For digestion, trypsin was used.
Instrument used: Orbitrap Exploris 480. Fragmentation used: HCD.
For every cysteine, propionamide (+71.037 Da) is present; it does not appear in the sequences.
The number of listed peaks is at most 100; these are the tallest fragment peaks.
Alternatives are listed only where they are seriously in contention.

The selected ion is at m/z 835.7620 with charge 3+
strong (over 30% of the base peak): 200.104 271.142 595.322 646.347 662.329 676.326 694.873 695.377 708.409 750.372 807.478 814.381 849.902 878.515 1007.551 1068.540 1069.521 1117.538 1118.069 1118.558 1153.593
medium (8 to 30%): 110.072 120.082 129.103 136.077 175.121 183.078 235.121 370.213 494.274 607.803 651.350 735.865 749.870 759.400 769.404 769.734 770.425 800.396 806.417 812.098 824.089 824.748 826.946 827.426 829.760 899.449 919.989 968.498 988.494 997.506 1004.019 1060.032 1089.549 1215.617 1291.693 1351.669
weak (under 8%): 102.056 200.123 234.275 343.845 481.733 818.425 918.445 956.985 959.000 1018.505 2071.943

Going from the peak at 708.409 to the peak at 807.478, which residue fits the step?
Difference 99.069, in line with valine (V) (residue mass 99.068).

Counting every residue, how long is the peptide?
The peptide has 22 residues.

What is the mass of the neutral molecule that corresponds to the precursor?
The expression (m/z − 1.00728) × 3 evaluates to 2504.264 Da.

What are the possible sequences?
AQAVEAFRDEPHFEAVLTAFTR, secure

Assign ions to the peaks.
immonium E at 102.056, immonium H at 110.072, immonium F at 120.082, y1 at 175.121, b2-NH3 at 183.078, b2 at 200.104, int(PH) at 235.121, b3 at 271.142, b4 at 370.213, y4 at 494.274, y5 at 595.322, b11(2+) at 607.803, y11(2+) at 646.347, b12(2+) at 676.326, y12(2+) at 694.873, y12(2+)+i at 695.377, y6 at 708.409, b13(2+) at 749.870, b13(2+)+i at 750.372, y13(2+) at 759.400, y7 at 807.478, b14(2+) at 814.381, precursor-H2O(3+) at 829.760, b15(2+) at 849.902, y8 at 878.515, b16(2+) at 899.449, y16(2+) at 968.498, b9 at 988.494, b18-H2O(2+) at 997.506, y17(2+) at 1004.019, y9 at 1007.551, y18-NH3(2+) at 1060.032, y18(2+) at 1068.540, b10 at 1117.538, y19(2+) at 1118.069, y20(2+) at 1153.593, y11 at 1291.693, b12 at 1351.669

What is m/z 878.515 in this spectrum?
m/z 878.515 is identified as y8, representing the last 8 residues (AVLTAFTR), charge 1+.

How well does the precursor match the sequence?
Calculation gives m/z 835.7556, hence an error of +7.7 ppm.